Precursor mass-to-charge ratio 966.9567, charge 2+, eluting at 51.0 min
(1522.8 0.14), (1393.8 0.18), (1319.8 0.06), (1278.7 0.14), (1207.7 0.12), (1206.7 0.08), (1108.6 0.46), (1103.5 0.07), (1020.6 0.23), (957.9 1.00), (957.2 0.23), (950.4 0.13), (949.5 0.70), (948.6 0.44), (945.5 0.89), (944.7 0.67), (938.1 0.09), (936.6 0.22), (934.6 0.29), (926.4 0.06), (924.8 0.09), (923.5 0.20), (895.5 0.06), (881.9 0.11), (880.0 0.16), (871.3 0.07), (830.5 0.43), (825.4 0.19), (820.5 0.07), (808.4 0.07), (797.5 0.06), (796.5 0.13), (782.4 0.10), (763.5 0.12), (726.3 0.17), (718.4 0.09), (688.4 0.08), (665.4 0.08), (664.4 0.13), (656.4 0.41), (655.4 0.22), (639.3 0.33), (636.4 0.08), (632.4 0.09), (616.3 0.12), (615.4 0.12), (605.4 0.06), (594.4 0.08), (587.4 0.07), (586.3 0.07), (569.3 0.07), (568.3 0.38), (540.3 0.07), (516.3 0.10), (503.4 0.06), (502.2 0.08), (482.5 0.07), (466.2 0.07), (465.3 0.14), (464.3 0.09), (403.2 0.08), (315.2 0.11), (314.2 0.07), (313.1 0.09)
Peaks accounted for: [(403.2, "y4+"), (516.3, "y5+ +L"), (615.4, "y6+ +V"), (830.5, "y8+ +NT"), (945.5, "y9+ +D"), (1108.6, "y10+ +Y"), (1207.7, "y11+ +V"), (1278.7, "y12+ +A"), (1393.8, "y13+ +D"), (1522.8, "y14+ +E"), (540.3, "b4+"), (655.4, "b5+ +D"), (726.3, "b6+ +A"), (825.4, "b7+ +V"), (1103.5, "b9+ +YD"), (464.3, "y9-H2O++"), (688.4, "y13-H2O++"), (808.4, "b7-NH3+"), (880.0, "y16++ or b16++"), (957.9, "prec-H2O++")]
Putative peptide: (+43.01)-MVHEDAVYDNTVLGGNR [likely, 80%]
Measured neutral mass: 1931.899 Da

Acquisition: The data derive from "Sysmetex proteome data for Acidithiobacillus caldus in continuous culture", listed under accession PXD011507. The specimen is from Acidithiobacillus caldus. The protein sample was treated with trypsin for digestion. Acquisition details: instrument LTQ Orbitrap Elite, fragmentation CID. Fragment tolerance: 0.5 m/z.